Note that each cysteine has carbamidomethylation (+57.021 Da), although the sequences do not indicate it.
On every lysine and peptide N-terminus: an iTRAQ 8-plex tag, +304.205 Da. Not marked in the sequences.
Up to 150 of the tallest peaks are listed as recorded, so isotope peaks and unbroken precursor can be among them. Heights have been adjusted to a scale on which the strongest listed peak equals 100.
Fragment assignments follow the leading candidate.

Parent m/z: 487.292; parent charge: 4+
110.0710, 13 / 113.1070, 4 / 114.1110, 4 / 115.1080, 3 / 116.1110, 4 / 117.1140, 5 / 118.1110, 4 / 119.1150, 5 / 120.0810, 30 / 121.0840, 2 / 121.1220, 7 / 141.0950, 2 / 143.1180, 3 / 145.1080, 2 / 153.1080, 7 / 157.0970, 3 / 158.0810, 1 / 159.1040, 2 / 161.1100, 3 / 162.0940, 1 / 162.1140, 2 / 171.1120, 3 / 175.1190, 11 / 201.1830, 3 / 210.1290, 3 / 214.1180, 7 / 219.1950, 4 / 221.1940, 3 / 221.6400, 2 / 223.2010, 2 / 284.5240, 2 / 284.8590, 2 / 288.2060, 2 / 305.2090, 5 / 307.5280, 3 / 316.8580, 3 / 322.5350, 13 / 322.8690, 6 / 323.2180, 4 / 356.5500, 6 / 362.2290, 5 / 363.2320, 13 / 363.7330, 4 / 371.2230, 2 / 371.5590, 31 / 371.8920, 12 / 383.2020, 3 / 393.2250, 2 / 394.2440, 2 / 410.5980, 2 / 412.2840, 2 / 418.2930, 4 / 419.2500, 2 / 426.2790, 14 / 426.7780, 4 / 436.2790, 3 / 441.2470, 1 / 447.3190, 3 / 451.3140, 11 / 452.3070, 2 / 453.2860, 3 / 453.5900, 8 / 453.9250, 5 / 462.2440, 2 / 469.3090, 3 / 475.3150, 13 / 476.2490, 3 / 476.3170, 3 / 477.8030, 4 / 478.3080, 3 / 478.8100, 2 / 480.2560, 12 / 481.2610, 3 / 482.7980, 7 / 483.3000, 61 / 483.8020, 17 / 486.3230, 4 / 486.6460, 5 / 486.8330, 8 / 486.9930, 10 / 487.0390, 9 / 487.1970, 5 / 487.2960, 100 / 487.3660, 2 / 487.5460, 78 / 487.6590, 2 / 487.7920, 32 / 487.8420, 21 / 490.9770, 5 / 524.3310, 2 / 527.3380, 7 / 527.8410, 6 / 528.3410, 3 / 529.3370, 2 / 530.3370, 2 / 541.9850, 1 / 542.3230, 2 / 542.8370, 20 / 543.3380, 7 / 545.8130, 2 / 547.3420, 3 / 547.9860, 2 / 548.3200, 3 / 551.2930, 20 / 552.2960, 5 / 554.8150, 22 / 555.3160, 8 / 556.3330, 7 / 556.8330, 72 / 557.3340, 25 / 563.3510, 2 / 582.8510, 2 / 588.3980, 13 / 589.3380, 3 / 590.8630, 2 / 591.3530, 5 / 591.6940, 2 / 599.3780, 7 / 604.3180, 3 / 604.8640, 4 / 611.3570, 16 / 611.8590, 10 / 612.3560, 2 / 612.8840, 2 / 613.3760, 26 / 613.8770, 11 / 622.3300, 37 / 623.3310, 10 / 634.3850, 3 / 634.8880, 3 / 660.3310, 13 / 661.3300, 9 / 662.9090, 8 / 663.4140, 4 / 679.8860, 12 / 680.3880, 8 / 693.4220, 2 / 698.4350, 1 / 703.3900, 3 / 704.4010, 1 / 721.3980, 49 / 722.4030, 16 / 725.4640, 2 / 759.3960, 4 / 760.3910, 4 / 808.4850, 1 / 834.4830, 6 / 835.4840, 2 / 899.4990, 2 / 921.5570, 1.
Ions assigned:
mz,ion
113.1070,tag reporter
114.1110,tag reporter
115.1080,tag reporter
116.1110,tag reporter
117.1140,tag reporter
118.1110,tag reporter
119.1150,tag reporter
121.1220,tag reporter
143.1180,internal VA-CO
171.1120,internal VA
175.1190,y1
393.2250,y3
419.2500,b1
426.2790,b2^2
426.7780,b2^2 M+1
462.2440,y4-H2O
480.2560,y4
481.2610,y4 M+1
482.7980,precursor-H2O^4
483.3000,b3^2
483.8020,b3^2 M+1
548.3200,b4-NH3^2
551.2930,y5
552.2960,y5 M+1
556.8330,b4^2
557.3340,b4^2 M+1
604.3180,y6-H2O
604.8640,b5-NH3^2
613.3760,b5^2
613.8770,b5^2 M+1
622.3300,y6
623.3310,y6 M+1
662.9090,b6^2
663.4140,b6^2 M+1
698.4350,b7^2
703.3900,y7-H2O
721.3980,y7
722.4030,y7 M+1
834.4830,y8
835.4840,y8 M+1
Sequence: NKNFIVAASFAR
Conf.: secure
Chemical formula: C75[13C]14H144N24[15N]2O22
Monoisotopic mass: 1945.1359 Da
Bond coverage: 10 of 11
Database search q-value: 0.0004
From protein: Coatomer subunit alpha (PHATRDRAFT_21929, B7G4Z7)
Neutral mass: 1945.139 Da
Order taken from the database: F10-A11

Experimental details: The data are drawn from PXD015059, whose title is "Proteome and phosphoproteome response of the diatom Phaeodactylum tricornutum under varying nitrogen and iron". Organism: Phaeodactylum tricornutum. The sample: material: cells. Digestion: trypsin. Measured on LTQ Orbitrap Velos.